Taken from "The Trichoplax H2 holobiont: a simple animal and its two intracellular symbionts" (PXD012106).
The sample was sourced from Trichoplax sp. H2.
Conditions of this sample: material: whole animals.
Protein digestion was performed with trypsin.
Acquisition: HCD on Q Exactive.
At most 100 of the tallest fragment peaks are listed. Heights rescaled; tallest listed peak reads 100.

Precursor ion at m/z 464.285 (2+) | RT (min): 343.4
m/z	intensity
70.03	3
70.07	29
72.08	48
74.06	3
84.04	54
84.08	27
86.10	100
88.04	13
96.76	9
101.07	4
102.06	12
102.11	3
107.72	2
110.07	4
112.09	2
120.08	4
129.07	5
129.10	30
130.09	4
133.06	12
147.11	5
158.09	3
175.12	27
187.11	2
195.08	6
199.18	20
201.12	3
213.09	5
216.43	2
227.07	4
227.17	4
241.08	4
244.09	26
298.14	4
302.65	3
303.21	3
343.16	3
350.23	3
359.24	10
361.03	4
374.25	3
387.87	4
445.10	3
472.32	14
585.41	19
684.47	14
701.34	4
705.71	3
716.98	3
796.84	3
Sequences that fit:
1. DQVLLALR: very strong, 99%
Modified residues: none
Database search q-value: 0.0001
Protein: UV excision repair protein RAD23 (TRIADDRAFT_58050, B3S2J7)
Measured neutral mass: 926.555 Da
Peak labels:
175.12: y1
359.24: y3
472.32: y4
585.41: y5
684.47: y6
244.09: b2
343.16: b3
158.09: y1-17
227.07: b2-17
88.04: a1
199.18: int. LL-28
227.17: int. LL
72.08: Imm-V
84.04: Imm-Q-17
86.10: Imm-L/I
101.07: Imm-Q
112.09: Imm-R-17